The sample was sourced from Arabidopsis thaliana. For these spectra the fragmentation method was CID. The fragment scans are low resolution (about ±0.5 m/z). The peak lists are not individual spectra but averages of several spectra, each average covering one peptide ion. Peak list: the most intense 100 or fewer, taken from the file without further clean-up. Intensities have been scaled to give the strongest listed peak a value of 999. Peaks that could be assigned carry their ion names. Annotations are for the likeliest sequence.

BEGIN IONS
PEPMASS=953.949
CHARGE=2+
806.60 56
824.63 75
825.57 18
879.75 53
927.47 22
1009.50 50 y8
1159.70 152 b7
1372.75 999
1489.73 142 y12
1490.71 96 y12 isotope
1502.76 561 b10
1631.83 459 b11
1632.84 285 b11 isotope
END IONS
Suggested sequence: [iTRAQ8plex]-LMEYGNM[Oxidation]LVMEQE [55%] or [iTRAQ8plex]-LM[Oxidation]EYGNMLVMEQE [35%]
The fragments leave the site open.
Source protein: Ribulose bisphosphate carboxylase/oxygenase activase, chloroplastic (RCA, P10896)
Residues: 393-405
Protein's organism: Arabidopsis thaliana